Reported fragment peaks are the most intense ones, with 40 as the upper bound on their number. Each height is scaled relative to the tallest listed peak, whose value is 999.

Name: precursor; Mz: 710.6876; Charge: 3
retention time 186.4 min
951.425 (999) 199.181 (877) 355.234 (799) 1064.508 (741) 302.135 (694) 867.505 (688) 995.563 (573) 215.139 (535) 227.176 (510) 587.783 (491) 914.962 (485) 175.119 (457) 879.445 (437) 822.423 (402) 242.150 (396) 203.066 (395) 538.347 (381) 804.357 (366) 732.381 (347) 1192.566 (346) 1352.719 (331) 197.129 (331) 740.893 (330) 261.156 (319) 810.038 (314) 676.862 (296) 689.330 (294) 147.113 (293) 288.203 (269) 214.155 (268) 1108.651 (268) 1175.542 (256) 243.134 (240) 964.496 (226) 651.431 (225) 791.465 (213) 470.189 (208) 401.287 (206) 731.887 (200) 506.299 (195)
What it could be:
  SDVANYQDELQSELHLLR, probability 99%
Modifications: none
Molecular formula: C91H144N26O33
Calculated mass: 2129.0389 Da
Matched intensity: 63%
Bonds covered: 14 of 17
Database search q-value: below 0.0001
Measured neutral mass: 2129.041 Da
Residues the ladder does not order: S1-D2, D8-E9, S12-E13
Peak annotations:
* 175.119 = y1
* 199.181 = internal LL-CO
* 203.066 = b2
* 214.155 = internal LQ-CO
* 215.139 = internal EL-CO
* 227.176 = internal LL
* 242.150 = internal LQ
* 243.134 = internal EL
* 288.203 = y2
* 302.135 = b3
* 401.287 = y3
* 470.189 = b5-NH3
* 538.347 = y4
* 651.431 = y5
* 676.862 = y11^2
* 731.887 = y12-H2O^2
* 732.381 = y12-NH3^2
* 740.893 = y12^2
* 822.423 = y13^2
* 867.505 = y7
* 879.445 = y14^2
* 914.962 = y15^2
* 964.496 = y16^2
* 995.563 = y8
* 1108.651 = y9
* 1352.719 = y11

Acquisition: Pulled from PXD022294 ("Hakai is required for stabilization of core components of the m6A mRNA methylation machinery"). Sample source (organism): Drosophila melanogaster. Sample conditions: strain: S2R+; material: cells; genotype: control knockdown (lacZ dsRNA). Proteins were digested with trypsin. MS instrument: Q Exactive Plus | fragmentation: HCD.